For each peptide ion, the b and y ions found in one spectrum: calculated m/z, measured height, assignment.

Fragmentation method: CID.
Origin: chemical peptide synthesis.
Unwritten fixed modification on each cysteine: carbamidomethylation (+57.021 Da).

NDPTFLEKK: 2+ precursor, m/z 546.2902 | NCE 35
[977.530]=1 y8
[945.468]=3 b8
[862.503]=48 y7
[817.373]=9 b7
[765.451]=4 y6
[688.330]=3 b6
[664.403]=5 y5
[575.246]=1 b5
[517.334]=6 y4
[489.269]=13 y8^2
[473.237]=4 b8^2
[431.755]=100 y7^2
[428.178]=1 b4
[404.250]=2 y3
[383.229]=1 y6^2
[327.130]=1 b3
[275.208]=8 y2
[259.171]=1 y4^2
[230.077]=8 b2

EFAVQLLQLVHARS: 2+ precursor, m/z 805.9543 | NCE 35
[1349.758]=3 b12
[1334.790]=1 y12
[1278.720]=9 b11
[1263.753]=3 y11
[1164.685]=16 y10
[1141.662]=8 b10
[1042.593]=13 b9
[1036.626]=23 y9
[929.509]=6 b8
[923.542]=24 y8
[810.458]=3 y7
[753.433]=100 b13^2
[741.433]=21 y13^2
[688.366]=17 b6
[682.399]=19 y6
[675.382]=12 b12^2
[667.899]=4 y12^2
[639.864]=6 b11^2
[632.380]=10 y11^2
[582.846]=16 y10^2
[575.282]=7 b5
[569.315]=19 y5
[470.247]=31 y4
[462.275]=2 y8^2
[447.224]=4 b4
[348.155]=5 b3
[333.188]=6 y3
[277.118]=2 b2
[262.151]=5 y2

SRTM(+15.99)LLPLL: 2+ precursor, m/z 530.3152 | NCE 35
[972.591]=1 y8
[928.528]=7 b8
[816.490]=2 y7
[815.444]=1 b7
[718.392]=100 b6
[715.442]=1 y6
[605.308]=7 b5
[568.407]=1 y5
[492.223]=2 b4
[464.768]=48 b8^2
[455.323]=10 y4
[408.226]=15 b7^2
[359.699]=2 b6^2
[345.188]=1 b3
[342.239]=80 y3
[303.157]=1 b5^2
[245.186]=2 y2
[244.140]=1 b2

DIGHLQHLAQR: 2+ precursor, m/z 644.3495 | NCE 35
[1113.580]=9 b10
[1059.581]=12 y9
[1002.559]=4 y8
[985.521]=6 b9
[914.484]=13 b8
[865.500]=37 y7
[801.400]=9 b7
[752.416]=40 y6
[664.341]=8 b6
[624.358]=38 y5
[586.836]=100 y10^2
[557.294]=23 b10^2
[536.283]=16 b5
[530.294]=72 y9^2
[501.783]=32 y8^2
[487.299]=14 y4
[433.254]=3 y7^2
[423.199]=22 b4
[401.204]=6 b7^2
[374.215]=17 y3
[332.674]=3 b6^2
[312.682]=5 y5^2
[303.178]=5 y2
[286.140]=21 b3
[229.118]=6 b2

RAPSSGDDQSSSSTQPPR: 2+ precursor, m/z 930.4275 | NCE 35
[1703.747]=8 y17
[1685.736]=2 b17
[1632.710]=9 y16
[1588.683]=1 b16
[1535.657]=1 y15
[1491.631]=23 b15
[1448.625]=4 y14
[1363.572]=3 b14
[1361.593]=2 y13
[1304.571]=1 y12
[1262.524]=2 b13
[1189.544]=58 y11
[1175.492]=2 b12
[1088.460]=2 b11
[1074.517]=90 y10
[1001.428]=2 b10
[946.459]=5 y9
[914.396]=4 b9
[859.427]=5 y8
[843.372]=1 b17^2
[816.858]=2 y16^2
[786.338]=100 b8
[772.395]=3 y7
[768.332]=4 y15^2
[746.319]=1 b15^2
[685.363]=4 y6
[671.311]=61 b7
[652.789]=1 y12^2
[631.766]=1 b13^2
[598.331]=2 y5
[595.276]=1 y11^2
[556.284]=2 b6
[544.734]=1 b11^2
[499.262]=1 b5
[497.283]=3 y4
[457.702]=1 b9^2
[412.230]=1 b4
[369.224]=8 y3
[325.198]=1 b3
[272.172]=1 y2